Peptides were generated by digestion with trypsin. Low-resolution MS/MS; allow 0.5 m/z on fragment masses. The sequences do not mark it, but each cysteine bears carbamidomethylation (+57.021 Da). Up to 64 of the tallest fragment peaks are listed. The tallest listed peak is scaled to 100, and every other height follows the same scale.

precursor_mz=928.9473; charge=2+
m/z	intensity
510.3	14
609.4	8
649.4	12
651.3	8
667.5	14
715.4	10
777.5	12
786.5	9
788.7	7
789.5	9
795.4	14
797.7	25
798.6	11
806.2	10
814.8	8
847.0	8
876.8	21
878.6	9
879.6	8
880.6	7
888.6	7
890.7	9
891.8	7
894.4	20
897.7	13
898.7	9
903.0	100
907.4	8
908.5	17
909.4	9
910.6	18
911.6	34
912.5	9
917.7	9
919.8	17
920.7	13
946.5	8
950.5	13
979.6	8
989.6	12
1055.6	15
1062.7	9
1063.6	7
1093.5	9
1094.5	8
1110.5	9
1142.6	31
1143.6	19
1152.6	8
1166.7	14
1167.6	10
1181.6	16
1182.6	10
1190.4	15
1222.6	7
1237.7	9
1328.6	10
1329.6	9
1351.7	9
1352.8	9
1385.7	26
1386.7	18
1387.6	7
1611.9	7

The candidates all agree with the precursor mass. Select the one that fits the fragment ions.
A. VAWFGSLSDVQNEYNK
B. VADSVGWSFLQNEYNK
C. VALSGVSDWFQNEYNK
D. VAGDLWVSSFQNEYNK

B, which is VADSVGWSFLQNEYNK. Count the b and y ions that match: 6 for A, 12 for B, 6 for C and 5 for D.

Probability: 0.99
Assigned peaks: 667.5 [y5], 795.4 [y6], 908.5 [y7], 1055.6 [y8], 1142.6 [y9], 1328.6 [y10], 1385.7 [y11], 786.5 [y13++], 715.4 [b7], 1062.7 [b10], 649.4 [y5-H2O], 909.4 [y7 isotope], 1063.6 [b10 isotope], 1143.6 [y9 isotope], 1329.6 [y10 isotope], 1386.7 [y11 isotope]